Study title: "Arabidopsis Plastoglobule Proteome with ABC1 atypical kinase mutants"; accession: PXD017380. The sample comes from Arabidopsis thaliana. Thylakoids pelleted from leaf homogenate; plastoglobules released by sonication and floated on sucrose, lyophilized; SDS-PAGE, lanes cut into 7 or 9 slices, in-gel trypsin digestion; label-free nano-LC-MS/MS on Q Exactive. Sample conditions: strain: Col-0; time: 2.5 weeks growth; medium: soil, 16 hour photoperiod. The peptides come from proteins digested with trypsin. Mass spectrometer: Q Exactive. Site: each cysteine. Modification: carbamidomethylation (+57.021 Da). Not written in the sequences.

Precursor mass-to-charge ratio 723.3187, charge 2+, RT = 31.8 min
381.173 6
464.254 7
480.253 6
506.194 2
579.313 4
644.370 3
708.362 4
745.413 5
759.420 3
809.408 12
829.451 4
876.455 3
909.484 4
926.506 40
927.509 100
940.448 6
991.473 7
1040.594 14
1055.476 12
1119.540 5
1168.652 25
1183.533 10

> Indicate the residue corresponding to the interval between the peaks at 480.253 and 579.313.
Observed difference: 99.060. Matching residue: valine (V). Residue mass: 99.068.

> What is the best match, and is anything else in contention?
1) FDGADMTEVVM[+15.9949]SK | firm

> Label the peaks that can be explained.
381.17  y3
480.25  y4
506.19  b5
579.31  y5
708.36  y6
745.41  y7-CH4SO
809.41  y7
876.46  y8-CH4SO
940.45  y8
991.47  y9-CH4SO
1055.48  y9
1119.54  y11-CH4SO
1183.53  y11